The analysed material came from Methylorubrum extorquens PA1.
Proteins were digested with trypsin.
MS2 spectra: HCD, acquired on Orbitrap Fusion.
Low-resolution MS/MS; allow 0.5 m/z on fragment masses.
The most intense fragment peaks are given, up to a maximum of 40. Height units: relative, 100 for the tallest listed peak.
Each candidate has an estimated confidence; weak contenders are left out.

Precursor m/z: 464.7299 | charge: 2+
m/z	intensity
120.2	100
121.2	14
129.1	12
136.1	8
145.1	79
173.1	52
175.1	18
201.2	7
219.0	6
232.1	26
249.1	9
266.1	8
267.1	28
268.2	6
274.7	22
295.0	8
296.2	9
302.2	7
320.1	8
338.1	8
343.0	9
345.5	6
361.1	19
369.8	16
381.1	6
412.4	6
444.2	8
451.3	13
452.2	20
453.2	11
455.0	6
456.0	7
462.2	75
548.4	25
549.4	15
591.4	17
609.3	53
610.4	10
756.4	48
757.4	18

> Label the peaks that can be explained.
immonium F	120.2
a2	145.1
y4	462.2
y5	609.3
b2	173.1
y6	756.4
y2	232.1
y3	361.1
y1	175.1
y6 isotope	757.4
y6-H2O++	369.8
y5 isotope	610.4
b3	320.1
y4-H2O	444.2
b3-H2O	302.2

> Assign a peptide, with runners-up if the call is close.
TAFFTEGR (prob. 99%)

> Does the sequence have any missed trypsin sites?
Missed cleavages: none.

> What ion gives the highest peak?
The peak at m/z 120.2 is the ion immonium F, which here means the immonium ion of phenylalanine.

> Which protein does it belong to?
Cytochrome c (KEC54_27485, A0AAX3WH96), residues 160 to 167; the same sequence is also encoded elsewhere (other genes: 2).

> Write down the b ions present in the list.
b2 and b3.